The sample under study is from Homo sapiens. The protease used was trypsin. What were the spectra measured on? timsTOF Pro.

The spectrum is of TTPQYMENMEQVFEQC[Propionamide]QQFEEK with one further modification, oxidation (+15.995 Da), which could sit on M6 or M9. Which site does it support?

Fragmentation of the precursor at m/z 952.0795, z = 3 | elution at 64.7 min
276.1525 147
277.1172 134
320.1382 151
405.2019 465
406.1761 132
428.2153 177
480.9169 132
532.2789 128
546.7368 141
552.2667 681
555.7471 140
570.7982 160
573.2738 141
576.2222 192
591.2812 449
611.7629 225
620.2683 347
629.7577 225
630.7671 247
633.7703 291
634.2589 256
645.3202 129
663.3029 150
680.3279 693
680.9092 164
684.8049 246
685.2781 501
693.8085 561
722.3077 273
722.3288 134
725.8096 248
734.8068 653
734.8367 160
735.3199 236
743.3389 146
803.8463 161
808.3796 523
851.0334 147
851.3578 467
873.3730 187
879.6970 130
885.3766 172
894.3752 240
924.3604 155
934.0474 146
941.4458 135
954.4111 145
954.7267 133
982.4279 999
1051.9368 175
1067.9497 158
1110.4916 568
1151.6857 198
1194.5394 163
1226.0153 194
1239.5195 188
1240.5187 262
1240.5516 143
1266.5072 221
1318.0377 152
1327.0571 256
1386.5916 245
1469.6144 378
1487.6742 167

Checked against b6+ at 722.3077 and b7+ at 851.3578: M9 fits, no fit for M6. The site turns out to be M9: TTPQYMENM[Oxidation]EQVFEQC[Propionamide]QQFEEK.

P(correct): 98%
Fragment ions:
276.1525 → y2+
277.1172 → internal-FE
405.2019 → y3+
428.2153 → b4+
546.7368 → y8-H2O++
552.2667 → y4+
555.7471 → y8++
573.2738 → b5-H2O+
591.2812 → b5+
611.7629 → y9-NH3++
620.2683 → y9++
663.3029 → y5-NH3+
680.3279 → y5+
684.8049 → y10-H2O++
685.2781 → y10-NH3++
693.8085 → y10++
722.3077 → b6+
734.8367 → y11-NH3++
743.3389 → y11++
808.3796 → y6+
851.3578 → b7+
982.4279 → y7+
1110.4916 → y8+
1239.5195 → y9+
1240.5187 → y9+ 13C
1318.0377 → y20-NH3++
1386.5916 → y10+